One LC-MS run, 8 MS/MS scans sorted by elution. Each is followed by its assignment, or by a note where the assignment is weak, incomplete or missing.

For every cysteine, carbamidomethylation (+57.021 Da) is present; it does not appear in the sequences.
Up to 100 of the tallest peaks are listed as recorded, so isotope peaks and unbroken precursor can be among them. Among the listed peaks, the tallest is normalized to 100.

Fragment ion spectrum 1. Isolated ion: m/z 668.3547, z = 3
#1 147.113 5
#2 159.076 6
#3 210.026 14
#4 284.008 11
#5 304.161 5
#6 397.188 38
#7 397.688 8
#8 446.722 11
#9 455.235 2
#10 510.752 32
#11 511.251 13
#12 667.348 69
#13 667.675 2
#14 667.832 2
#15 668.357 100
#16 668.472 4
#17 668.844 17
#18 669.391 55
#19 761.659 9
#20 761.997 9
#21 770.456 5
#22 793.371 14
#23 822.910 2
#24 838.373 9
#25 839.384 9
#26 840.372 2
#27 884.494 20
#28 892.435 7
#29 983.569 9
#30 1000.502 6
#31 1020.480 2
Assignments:
- 304.161: b5++
- 397.188: b7++
- 397.688: b7++ isotope
- 446.722: b8++
- 510.752: b9++
- 511.251: b9++ isotope
- 668.357: prec+++
- 770.456: y7+
- 793.371: b7+
- 884.494: y8+
- 892.435: b8+
- 983.569: y9+
- 1020.480: b9+
Possible peptides:
1) HRAQNADVQVNTPVLGQR, fairly confident, 90%
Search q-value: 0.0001
Source protein: Chorismate synthase (aroC, Q88LU7)
Observed mass: 2002.042 Da

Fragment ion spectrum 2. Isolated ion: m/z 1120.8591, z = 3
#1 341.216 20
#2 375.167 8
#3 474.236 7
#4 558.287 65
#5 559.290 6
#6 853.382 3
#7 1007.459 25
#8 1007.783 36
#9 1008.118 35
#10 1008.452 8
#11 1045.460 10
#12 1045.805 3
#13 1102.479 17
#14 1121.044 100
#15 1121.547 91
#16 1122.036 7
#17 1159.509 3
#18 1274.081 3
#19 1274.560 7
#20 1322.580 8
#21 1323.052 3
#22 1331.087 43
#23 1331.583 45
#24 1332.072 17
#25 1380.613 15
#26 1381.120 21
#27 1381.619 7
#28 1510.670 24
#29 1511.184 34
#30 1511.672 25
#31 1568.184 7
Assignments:
- 341.216: b3+
- 375.167: internal-NPY
- 474.236: internal-NPYV
- 558.287: y5+
- 559.290: y5+ isotope
- 1007.459: y27+++
- 1045.460: y9+
- 1102.479: y10+
- 1159.509: y21++
- 1274.081: y23++
- 1322.580: y24-NH3++
- 1331.087: y24++
- 1331.583: y24++ isotope
- 1380.613: y25++
- 1381.120: y25++ isotope
- 1381.619: y25++ 2nd isotope
- 1510.670: y27++
- 1511.184: y27++ isotope
Possible peptides:
1) IINPYVNTQDTQACAIEQAKGDQEDPNEAK, fairly confident, 90%
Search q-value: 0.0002
Source protein: UPF0313 protein PP_4872 (PP_4872, Q88DF3)
Observed mass: 3359.555 Da

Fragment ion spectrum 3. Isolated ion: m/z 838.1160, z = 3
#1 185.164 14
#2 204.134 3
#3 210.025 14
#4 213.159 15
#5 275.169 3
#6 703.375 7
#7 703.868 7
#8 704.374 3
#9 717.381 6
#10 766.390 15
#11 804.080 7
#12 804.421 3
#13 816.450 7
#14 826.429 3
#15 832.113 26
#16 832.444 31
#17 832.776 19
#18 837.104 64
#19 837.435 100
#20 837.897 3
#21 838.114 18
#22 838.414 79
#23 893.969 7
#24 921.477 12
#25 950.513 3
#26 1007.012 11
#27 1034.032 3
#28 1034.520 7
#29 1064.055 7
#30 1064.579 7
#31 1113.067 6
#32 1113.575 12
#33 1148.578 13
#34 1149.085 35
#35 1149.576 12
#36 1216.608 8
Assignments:
- 204.134: y2+
- 275.169: y3+
- 717.381: y8+
- 816.450: y9+
- 832.113: prec-H2O+++
- 832.444: prec-H2O+++ isotope
- 832.776: prec-H2O+++ 2nd isotope
- 838.114: prec+++
- 893.969: y18++
- 950.513: y19++
- 1034.520: b19++
- 1064.055: y21++
- 1216.608: y13+
Possible peptides:
1) EQKNLLSNLQKGDEVVTNGGIAGK, fairly confident, 90%
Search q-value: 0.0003
Source protein: Sec translocon accessory complex subunit YajC (yajC, Q88PL6)
Observed mass: 2511.326 Da

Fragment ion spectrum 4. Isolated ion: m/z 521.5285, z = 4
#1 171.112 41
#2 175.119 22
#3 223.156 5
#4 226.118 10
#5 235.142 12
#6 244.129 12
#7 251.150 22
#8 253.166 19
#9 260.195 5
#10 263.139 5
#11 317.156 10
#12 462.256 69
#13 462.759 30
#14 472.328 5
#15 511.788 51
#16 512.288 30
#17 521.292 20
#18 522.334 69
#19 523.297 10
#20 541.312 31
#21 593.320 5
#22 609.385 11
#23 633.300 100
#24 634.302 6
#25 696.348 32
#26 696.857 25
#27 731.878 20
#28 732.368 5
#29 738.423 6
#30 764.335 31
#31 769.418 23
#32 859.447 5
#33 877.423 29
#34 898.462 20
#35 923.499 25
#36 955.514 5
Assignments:
- 175.119: y1+
- 223.156: internal-HL-CO
- 235.142: internal-YV-CO
- 251.150: internal-HL
- 253.166: b2-NH3+
- 263.139: internal-YV
- 462.256: y8++
- 462.759: y8++ isotope
- 472.328: y4+
- 511.788: y9++
- 512.288: y9++ isotope
- 523.297: b5-H2O+
- 541.312: b5+
- 593.320: y10++
- 609.385: y5+
- 738.423: y6+
- 769.418: b7+
- 898.462: b8+
- 923.499: y8+
Possible peptides:
1) LRPSSLDEYVGQEHLLAR, confident, 99%
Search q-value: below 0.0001
Source protein: Replication-associated recombination protein A (rarA, Q88FT0)
Observed mass: 2082.085 Da

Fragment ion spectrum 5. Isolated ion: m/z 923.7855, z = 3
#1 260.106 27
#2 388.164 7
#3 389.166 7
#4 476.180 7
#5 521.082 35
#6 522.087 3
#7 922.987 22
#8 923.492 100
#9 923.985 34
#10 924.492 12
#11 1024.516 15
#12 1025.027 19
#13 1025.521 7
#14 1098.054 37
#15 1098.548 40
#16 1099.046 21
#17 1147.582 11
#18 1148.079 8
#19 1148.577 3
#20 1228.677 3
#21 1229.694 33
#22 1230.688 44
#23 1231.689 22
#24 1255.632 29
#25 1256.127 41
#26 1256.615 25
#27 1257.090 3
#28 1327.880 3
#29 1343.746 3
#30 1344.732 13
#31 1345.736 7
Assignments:
- 260.106: b2+
- 476.180: b4+
- 1024.516: y19++
- 1098.054: y20++
- 1098.548: y20++ isotope
- 1099.046: y20++ 2nd isotope
- 1147.582: y21++
- 1148.079: y21++ isotope
- 1148.577: y21++ 2nd isotope
- 1255.632: y23++
- 1256.127: y23++ isotope
Possible peptides:
1) VCSEVFGSAVVEFDKIDSAPEEKAR, tentative, 60%
2) anything else, tentative, 40%
Observed mass: 2768.335 Da

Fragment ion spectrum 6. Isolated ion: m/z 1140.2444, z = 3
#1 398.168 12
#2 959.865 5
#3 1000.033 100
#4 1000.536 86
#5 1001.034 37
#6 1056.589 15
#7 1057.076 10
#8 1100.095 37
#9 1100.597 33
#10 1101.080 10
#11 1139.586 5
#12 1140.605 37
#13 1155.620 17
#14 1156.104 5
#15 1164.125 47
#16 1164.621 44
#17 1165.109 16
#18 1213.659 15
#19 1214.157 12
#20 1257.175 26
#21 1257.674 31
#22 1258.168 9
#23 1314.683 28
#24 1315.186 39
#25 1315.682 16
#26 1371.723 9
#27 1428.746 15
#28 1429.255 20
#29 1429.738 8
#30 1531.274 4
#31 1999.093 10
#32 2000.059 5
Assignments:
- 398.168: b4-H2O+
- 1000.033: y19++
- 1000.536: y19++ isotope
- 1001.034: y19++ 2nd isotope
- 1056.589: y20++
- 1100.095: y21++
- 1100.597: y21++ isotope
- 1155.620: y22-NH3++
- 1164.125: y22++
- 1164.621: y22++ isotope
- 1213.659: y23++
- 1214.157: y23++ isotope
- 1257.175: y24++
- 1257.674: y24++ isotope
- 1258.168: y24++ 2nd isotope
- 1314.683: y25++
- 1315.186: y25++ isotope
- 1315.682: y25++ 2nd isotope
- 1428.746: y27++
- 1429.255: y27++ isotope
Possible peptides:
1) ETQGFDLDSVQSLPTQTVAAEAACRPVTVSLK, fairly confident, 90%
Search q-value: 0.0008
Source protein: SH3b domain-containing protein (PP_1245, Q88NG4)
Observed mass: 3417.711 Da

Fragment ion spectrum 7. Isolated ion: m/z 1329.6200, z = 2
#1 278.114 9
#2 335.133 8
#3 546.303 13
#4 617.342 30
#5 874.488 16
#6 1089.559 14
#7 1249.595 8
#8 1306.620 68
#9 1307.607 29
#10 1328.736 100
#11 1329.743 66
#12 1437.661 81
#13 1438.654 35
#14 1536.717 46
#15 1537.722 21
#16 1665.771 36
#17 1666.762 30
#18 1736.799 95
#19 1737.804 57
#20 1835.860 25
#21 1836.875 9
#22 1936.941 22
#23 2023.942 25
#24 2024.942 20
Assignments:
- 278.114: b2+
- 335.133: b3+
- 546.303: y4+
- 617.342: y5+
- 874.488: y8+
- 1089.559: y10+
- 1249.595: y11+
- 1306.620: y12+
- 1437.661: y13+
- 1438.654: y13+ isotope
- 1536.717: y14+
- 1537.722: y14+ isotope
- 1665.771: y15+
- 1666.762: y15+ isotope
- 1736.799: y16+
- 1737.804: y16+ isotope
- 1835.860: y17+
- 1836.875: y17+ isotope
- 1936.941: y18+
- 2023.942: y19+
- 2024.942: y19+ isotope
Possible peptides:
1) NYGATQSTVAEVMGCSQGTVANWVK, confident, 99%
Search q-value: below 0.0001
Source protein: Uncharacterized protein (PP_0641, Q88Q57)
Observed mass: 2657.225 Da

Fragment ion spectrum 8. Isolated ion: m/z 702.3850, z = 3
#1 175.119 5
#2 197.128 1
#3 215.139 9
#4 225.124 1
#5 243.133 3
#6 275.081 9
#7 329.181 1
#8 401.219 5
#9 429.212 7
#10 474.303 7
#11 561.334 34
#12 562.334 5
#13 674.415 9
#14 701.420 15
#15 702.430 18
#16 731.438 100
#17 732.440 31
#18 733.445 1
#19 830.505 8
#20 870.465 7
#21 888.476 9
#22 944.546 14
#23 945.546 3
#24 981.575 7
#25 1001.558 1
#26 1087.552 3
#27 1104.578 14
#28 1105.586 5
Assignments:
- 175.119: y1+
- 215.139: a2+
- 225.124: b2-H2O+
- 243.133: b2+
- 275.081: internal-CN
- 329.181: internal-GSLA
- 429.212: b4-H2O+
- 474.303: y4+
- 561.334: y5+
- 562.334: y5+ isotope
- 674.415: y6+
- 731.438: y7+
- 732.440: y7+ isotope
- 733.445: y7+ 2nd isotope
- 830.505: y8+
- 870.465: b9-H2O+
- 888.476: b9+
- 944.546: y9+
- 945.546: y9+ isotope
- 1001.558: b10+
- 1087.552: y10-NH3+
- 1104.578: y10+
- 1105.586: y10+ isotope
Possible peptides:
1) ELGFLGSLAICNVGISSLVR, confident, 99%
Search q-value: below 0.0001
Source protein: Glutamine--fructose-6-phosphate aminotransferase [isomerizing] (glmS, Q88BX8)
Observed mass: 2104.133 Da

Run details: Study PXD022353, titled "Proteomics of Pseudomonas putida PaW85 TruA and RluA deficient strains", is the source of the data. The sample was sourced from Pseudomonas putida KT2440. Sample conditions: strain: PaW85 (KT2440 isogenic); material: whole cells; genotype: rluA deletion; medium: M9 glucose + casamino acids; time: mid-log phase. For digestion, trypsin was used. Instrument of acquisition: LTQ Orbitrap XL.